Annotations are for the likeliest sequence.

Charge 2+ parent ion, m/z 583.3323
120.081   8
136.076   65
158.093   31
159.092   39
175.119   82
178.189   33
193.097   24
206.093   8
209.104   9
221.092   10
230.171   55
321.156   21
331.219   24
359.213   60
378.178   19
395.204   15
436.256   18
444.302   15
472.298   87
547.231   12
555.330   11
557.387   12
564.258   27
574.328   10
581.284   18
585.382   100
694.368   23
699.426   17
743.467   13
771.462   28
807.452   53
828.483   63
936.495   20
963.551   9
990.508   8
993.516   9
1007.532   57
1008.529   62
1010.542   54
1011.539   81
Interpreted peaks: 175.12 -> y1 +R, 395.20 -> y3 +GY, 581.28 -> y4 +W, 694.37 -> y5 +L, 807.45 -> y6 +L, 359.21 -> b1 +(tmt)-E, 472.30 -> b2 +L, 585.38 -> b3 +L, 771.46 -> b4 +W, 828.48 -> b5 +G, 158.09 -> y1-NH3, 321.16 -> y2-NH3, 378.18 -> y3-NH3, 564.26 -> y4-NH3, 331.22 -> a1, 444.30 -> a2, 557.39 -> a3, 743.47 -> a4, 574.33 -> p-H2O^2+, 193.10 -> int. GY-CO, 221.09 -> int. GY, 136.08 -> imm(Y), 159.09 -> imm(W), 230.17 -> intact tag
Proposed peptide: (tmt)-ELLWGYR (0.95); alternatively (tmt)-EILWGYR (0.05)
The sequence fits with Ile and with Leu.
Monoisotopic mass: 1164.6494 Da
Precursor error: +0.5 ppm
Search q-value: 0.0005

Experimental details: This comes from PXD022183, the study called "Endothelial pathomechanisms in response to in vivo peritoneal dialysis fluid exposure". In terms of species, the sample is from Homo sapiens. Proteins were cut into peptides with trypsin. Peptides were fragmented with HCD and the spectra were recorded on Q Exactive.